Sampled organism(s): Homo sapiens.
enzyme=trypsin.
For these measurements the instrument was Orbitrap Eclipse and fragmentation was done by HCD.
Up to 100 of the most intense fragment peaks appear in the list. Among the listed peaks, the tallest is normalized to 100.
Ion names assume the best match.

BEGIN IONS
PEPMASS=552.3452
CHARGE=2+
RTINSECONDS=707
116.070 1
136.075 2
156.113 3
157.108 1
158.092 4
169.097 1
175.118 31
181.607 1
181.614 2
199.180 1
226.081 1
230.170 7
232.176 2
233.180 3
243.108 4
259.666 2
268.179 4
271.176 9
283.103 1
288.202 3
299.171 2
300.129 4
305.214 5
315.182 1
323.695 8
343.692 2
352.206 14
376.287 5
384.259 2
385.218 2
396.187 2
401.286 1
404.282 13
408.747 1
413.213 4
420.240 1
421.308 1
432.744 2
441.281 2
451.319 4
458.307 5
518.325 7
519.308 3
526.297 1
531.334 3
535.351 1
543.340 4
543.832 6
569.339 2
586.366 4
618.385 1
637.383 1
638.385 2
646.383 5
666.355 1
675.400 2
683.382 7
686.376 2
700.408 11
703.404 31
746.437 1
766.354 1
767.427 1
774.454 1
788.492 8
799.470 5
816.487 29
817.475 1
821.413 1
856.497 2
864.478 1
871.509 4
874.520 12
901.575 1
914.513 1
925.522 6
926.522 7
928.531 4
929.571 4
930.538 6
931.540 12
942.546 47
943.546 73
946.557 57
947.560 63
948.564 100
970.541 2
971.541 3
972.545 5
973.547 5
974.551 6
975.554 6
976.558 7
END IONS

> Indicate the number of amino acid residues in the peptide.
7 amino acid residues.

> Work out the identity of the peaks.
175.118  y1+
288.202  y2+
401.286  y3+
458.307  y4+
586.366  y5+
700.408  y6+
404.282  b1+
518.325  b2+
646.383  b3+
703.404  b4+
816.487  b5+
929.571  b6+
157.108  y1-H2O+
158.092  y1-NH3+
271.176  y2-NH3+
384.259  y3-NH3+
441.281  y4-NH3+
569.339  y5-NH3+
683.382  y6-NH3+
686.376  b4-NH3+
376.287  a1+
618.385  a3+
788.492  a5+
901.575  a6+
543.340  precursor-H2O++
543.832  precursor-NH3++
299.171  int QGL
300.129  int NQG
413.213  int NQGL
305.214  intact tag

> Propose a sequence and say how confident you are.
[TMTpro]-VNQGLIR
Match confidence: 0.99
Also possible: n/a

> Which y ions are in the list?
y1, y2, y3, y4, y5 and y6.

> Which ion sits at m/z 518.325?
For m/z 518.325, the assignment is b2+: the first 2 residues (VN), charge 1+.